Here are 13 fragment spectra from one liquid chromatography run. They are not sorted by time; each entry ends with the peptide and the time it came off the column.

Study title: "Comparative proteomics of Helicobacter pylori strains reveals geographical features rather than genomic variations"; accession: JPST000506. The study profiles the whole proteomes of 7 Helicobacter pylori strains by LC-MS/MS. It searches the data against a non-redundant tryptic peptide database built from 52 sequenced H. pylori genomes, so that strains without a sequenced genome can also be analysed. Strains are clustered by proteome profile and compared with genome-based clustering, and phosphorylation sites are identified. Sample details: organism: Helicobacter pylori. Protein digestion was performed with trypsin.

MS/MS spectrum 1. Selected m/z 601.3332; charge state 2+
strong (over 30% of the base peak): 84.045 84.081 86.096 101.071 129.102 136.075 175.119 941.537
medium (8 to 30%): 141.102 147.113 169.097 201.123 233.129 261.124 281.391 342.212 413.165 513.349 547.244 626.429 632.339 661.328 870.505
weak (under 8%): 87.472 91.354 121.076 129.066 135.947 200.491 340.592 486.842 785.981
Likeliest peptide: YPAEDLPIKR [confident, 98%]
Ions assigned:
84.045  imm E-H2O
84.081  imm K-NH3
86.096  imm L/I
136.075  imm Y
141.102  internal PA-CO
169.097  internal PA
175.119  y1
233.129  a2
261.124  b2
413.165  internal PAED
513.349  y4
626.429  y5
870.505  y7
941.537  y8
Elution time: 89.3 minutes

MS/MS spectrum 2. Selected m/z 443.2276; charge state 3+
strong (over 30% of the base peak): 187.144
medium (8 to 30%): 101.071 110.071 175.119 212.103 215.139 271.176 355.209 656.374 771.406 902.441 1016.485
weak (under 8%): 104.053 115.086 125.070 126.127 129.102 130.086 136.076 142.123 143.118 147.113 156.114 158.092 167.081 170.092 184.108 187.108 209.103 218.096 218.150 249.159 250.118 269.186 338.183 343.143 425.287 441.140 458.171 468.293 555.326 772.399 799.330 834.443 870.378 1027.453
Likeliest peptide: TLPNMDTSLHAK [confident, 99%]
Ions assigned:
104.053  imm M
110.071  imm H
129.102  y1-H2O
130.086  y1-NH3
147.113  y1
184.108  internal PN-CO
187.144  a2
209.103  internal HA
212.103  internal PN
215.139  b2
218.150  y2
338.183  y3-NH3
343.143  internal PNM
355.209  y3
458.171  internal PNMD
468.293  y4
555.326  y5
656.374  y6
771.406  y7
902.441  y8
1016.485  y9
Elution time: 89.9 minutes

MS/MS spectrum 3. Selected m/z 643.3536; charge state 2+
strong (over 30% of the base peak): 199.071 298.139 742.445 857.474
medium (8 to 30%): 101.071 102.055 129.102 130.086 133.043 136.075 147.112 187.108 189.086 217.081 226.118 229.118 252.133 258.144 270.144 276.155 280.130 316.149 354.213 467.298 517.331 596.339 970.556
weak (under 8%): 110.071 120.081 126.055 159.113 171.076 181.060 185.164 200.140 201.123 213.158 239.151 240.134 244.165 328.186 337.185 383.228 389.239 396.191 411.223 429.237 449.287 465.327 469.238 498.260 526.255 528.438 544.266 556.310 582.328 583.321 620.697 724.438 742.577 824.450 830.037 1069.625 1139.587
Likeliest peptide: ESVLDPQKLEK [confident, 99%]
Ions assigned:
101.071  imm Q
102.055  a1
129.102  y1-H2O
130.086  y1-NH3
147.112  y1
159.113  internal SV-CO
185.164  internal VL-CO
187.108  internal SV
189.086  a2
199.071  b2-H2O
201.123  internal LD-CO
213.158  internal VL
217.081  b2
226.118  internal PQ
229.118  internal LD
258.144  y2-H2O
276.155  y2
298.139  b3-H2O
316.149  b3
328.186  internal VLD
354.213  internal PQK
389.239  y3
411.223  b4-H2O
429.237  b4
467.298  internal PQKL
469.238  internal DPQK
517.331  y4
526.255  b5-H2O
544.266  b5
596.339  internal PQKLE
724.438  y6-H2O
742.445  y6
857.474  y7
970.556  y8
1069.625  y9
1139.587  b10
Elution time: 97.8 minutes

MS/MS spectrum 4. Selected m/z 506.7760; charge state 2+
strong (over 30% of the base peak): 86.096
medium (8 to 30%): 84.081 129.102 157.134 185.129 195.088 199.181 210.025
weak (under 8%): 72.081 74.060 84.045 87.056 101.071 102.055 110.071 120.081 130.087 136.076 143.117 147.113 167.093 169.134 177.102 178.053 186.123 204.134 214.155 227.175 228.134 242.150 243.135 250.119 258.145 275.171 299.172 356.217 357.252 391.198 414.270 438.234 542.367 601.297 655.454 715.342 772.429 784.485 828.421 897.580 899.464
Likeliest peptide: IALNYYQK [confident, 99%]
Ions assigned:
84.045  imm Q-NH3
84.081  imm K-NH3
86.096  imm L/I
87.056  imm N
101.071  imm Q
129.102  y1-H2O
130.087  y1-NH3
136.076  imm Y
147.113  y1
157.134  a2
185.129  b2
228.134  internal LN
258.145  y2-NH3
275.171  y2
299.172  internal ALN
391.198  internal LNY
438.234  y3
601.297  y4
715.342  y5
828.421  y6
899.464  y7
Elution time: 102.5 minutes

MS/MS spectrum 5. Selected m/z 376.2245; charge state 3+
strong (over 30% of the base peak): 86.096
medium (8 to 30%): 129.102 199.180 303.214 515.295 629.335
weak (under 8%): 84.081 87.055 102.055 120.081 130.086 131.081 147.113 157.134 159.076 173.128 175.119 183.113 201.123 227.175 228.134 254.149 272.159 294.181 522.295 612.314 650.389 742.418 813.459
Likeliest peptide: ILSAINPDKR [confident, 99%]
Ions assigned:
84.081  imm K-NH3
86.096  imm L/I
87.055  imm N
131.081  internal SA-CO
159.076  internal SA
173.128  internal LS-CO
175.119  y1
183.113  internal LS-H2O
199.180  a2
201.123  internal LS
227.175  b2
228.134  internal IN
254.149  internal LSA-H2O
272.159  internal LSA
303.214  y2
515.295  y4
612.314  y5-NH3
629.335  y5
742.418  y6
813.459  y7
Elution time: 47.9 minutes

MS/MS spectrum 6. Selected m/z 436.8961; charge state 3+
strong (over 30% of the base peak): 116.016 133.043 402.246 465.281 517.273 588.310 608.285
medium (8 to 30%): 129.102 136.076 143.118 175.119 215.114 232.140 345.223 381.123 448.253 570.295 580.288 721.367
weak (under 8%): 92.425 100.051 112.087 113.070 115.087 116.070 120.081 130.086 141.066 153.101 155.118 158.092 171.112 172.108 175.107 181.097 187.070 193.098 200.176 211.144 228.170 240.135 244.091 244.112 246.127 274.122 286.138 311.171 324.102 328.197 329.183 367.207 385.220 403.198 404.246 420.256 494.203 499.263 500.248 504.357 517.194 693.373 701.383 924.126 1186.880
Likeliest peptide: KVGYC(cam)IADGLGR [confident, 99%]
Ions assigned:
112.087  imm R-NH3
133.043  imm C(cam)
136.076  imm Y
143.118  internal GL-CO
158.092  y1-NH3
171.112  internal GL
175.119  y1
187.070  internal AD
200.176  a2
211.144  b2-NH3
215.114  y2-NH3
228.170  b2
232.140  y2
244.091  internal ADG
246.127  internal C(cam)I-CO
274.122  internal C(cam)I
286.138  internal DGL
324.102  internal YC(cam)
328.197  y3-NH3
345.223  y3
381.123  internal GYC(cam)
385.220  y4-NH3
402.246  y4
420.256  a4
448.253  b4
494.203  internal GYC(cam)I
499.263  y5-H2O
500.248  y5-NH3
517.273  y5
570.295  y6-H2O
580.288  a5
588.310  y6
608.285  b5
693.373  a6
721.367  b6
Elution time: 111.1 minutes

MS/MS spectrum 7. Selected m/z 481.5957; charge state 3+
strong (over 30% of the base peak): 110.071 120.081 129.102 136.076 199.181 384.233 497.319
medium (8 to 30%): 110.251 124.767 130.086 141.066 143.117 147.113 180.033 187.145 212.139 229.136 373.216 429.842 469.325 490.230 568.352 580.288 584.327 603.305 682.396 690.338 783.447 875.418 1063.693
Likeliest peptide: RLNIANASLNNDK [confident, 99%]
Ions assigned:
129.102  y1-H2O
130.086  y1-NH3
147.113  y1
384.233  b3
469.325  a4
490.230  y4
497.319  b4
568.352  b5
603.305  y5
682.396  b6
690.338  y6
875.418  y8
Elution time: 66.5 minutes

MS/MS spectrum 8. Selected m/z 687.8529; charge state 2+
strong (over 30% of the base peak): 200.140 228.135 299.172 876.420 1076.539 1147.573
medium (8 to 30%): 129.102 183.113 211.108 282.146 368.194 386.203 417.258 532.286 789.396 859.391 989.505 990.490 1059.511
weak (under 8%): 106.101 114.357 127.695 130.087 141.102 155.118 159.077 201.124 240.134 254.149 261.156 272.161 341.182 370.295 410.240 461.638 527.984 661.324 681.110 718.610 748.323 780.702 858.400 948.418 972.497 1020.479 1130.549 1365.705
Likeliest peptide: NLASLSQEDRNK [confident, 99%]
Ions assigned:
129.102  y1-H2O
130.087  y1-NH3
159.077  internal AS
183.113  internal SL-H2O
200.140  a2
201.124  internal SL
211.108  b2-NH3
228.135  b2
254.149  internal LAS-H2O
261.156  y2
272.161  internal LAS
282.146  b3-NH3
299.172  b3
368.194  b4-H2O
386.203  b4
417.258  y3
532.286  y4
661.324  y5
859.391  y7-NH3
876.420  y7
989.505  y8
1059.511  y9-NH3
1076.539  y9
1130.549  y10-NH3
1147.573  y10
Elution time: 30.3 minutes

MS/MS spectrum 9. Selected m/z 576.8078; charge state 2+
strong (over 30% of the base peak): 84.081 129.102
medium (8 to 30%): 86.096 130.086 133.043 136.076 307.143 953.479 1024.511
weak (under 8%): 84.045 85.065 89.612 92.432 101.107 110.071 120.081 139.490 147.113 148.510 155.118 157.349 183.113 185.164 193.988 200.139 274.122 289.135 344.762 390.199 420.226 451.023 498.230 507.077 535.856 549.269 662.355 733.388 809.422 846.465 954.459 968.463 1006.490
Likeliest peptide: KAGSFLELC(cam)K [confident, 99%]
Ions assigned:
84.045  imm E-H2O
84.081  imm K-NH3
86.096  imm L/I
101.107  a1
120.081  imm F
129.102  y1-H2O
130.086  y1-NH3
133.043  imm C(cam)
147.113  y1
183.113  b2-NH3
200.139  b2
289.135  y2-H2O
307.143  y2
390.199  internal FLE
420.226  y3
549.269  y4
662.355  y5
733.388  b7
809.422  y6
846.465  b8
953.479  y8
1024.511  y9
Elution time: 113.6 minutes

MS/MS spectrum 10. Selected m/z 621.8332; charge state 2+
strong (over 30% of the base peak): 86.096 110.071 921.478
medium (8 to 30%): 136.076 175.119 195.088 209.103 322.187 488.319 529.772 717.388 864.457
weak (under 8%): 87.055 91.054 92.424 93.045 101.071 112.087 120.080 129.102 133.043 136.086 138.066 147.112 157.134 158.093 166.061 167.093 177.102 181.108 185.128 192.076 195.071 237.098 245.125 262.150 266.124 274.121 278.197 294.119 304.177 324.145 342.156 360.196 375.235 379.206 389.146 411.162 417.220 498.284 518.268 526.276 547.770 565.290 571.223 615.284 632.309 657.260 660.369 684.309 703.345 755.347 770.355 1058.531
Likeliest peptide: IAHGFGGDLISR [confident, 99%]
Ions assigned:
86.096  imm L/I
110.071  imm H
112.087  imm R-NH3
120.080  imm F
157.134  a2
158.093  y1-NH3
167.093  internal HG-CO
175.119  y1
181.108  internal AH-CO
185.128  b2
195.088  internal HG
209.103  internal AH
245.125  y2-NH3
262.150  y2
266.124  internal AHG
304.177  b3-H2O
322.187  b3
342.156  internal HGF
375.235  y3
379.206  b4
488.319  y4
498.284  a5
526.276  b5
529.772  y10 2+
565.290  y11 2+
660.369  y6
717.388  y7
755.347  b8
864.457  y8
921.478  y9
1058.531  y10
Elution time: 119.4 minutes

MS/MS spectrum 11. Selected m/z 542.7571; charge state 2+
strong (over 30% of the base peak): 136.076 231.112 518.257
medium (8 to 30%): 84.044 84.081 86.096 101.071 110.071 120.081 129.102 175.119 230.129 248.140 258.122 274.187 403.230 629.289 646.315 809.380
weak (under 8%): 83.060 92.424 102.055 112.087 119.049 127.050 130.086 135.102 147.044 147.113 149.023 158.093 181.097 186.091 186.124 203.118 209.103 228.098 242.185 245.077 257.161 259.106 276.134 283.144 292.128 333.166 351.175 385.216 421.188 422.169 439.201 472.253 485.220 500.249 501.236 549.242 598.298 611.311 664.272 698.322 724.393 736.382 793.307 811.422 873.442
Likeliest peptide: QFYQDEVR [confident, 99%]
Ions assigned:
84.044  imm E-H2O
101.071  a1
102.055  imm E
112.087  imm R-NH3
120.081  imm F
136.076  imm Y
158.093  y1-NH3
175.119  y1
245.077  internal DE
248.140  a2
257.161  y2-NH3
258.122  b2-H2O
259.106  b2-NH3
274.187  y2
276.134  b2
292.128  internal YQ
385.216  y3-H2O
403.230  y3
421.188  b3-H2O
422.169  b3-NH3
439.201  b3
500.249  y4-H2O
501.236  y4-NH3
518.257  y4
549.242  b4-H2O
629.289  y5-NH3
646.315  y5
664.272  b5-H2O
793.307  b6-H2O
809.380  y6
Elution time: 65.7 minutes

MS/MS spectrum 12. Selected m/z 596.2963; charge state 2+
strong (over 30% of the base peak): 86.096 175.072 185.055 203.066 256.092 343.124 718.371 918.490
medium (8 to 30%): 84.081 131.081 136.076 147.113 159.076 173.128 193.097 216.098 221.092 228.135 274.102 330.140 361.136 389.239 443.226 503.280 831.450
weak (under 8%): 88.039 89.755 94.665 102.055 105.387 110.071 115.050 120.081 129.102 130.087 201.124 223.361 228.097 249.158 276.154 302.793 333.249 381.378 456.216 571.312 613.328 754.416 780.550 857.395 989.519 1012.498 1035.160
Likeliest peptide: DSASISQNLEK [confident, 99%]
Ions assigned:
84.081  imm K-NH3
86.096  imm L/I
88.039  a1
102.055  imm E
129.102  y1-H2O
130.087  y1-NH3
131.081  internal SA-CO
147.113  y1
159.076  internal SA
173.128  internal SI-CO
175.072  a2
185.055  b2-H2O
201.124  internal SI
203.066  b2
216.098  internal SQ
228.135  internal NL
256.092  b3-H2O
274.102  b3
276.154  y2
330.140  internal SQN
343.124  b4-H2O
361.136  b4
389.239  y3
443.226  internal ISQN
503.280  y4
613.328  y5-H2O
718.371  y6
831.450  y7
918.490  y8
989.519  y9
Elution time: 51.6 minutes

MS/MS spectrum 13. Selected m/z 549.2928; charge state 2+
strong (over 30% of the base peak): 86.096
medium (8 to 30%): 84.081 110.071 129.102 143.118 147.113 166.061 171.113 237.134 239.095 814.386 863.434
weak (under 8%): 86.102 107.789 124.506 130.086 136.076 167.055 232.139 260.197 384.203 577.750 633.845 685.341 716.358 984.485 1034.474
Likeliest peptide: LGLEQC(cam)HLK [confident, 99%]
Ions assigned:
84.081  imm K-NH3
86.096  imm L/I
110.071  imm H
129.102  y1-H2O
130.086  y1-NH3
143.118  a2
147.113  y1
171.113  b2
260.197  y2
685.341  y5
814.386  y6
984.485  y8
Elution time: 53.7 minutes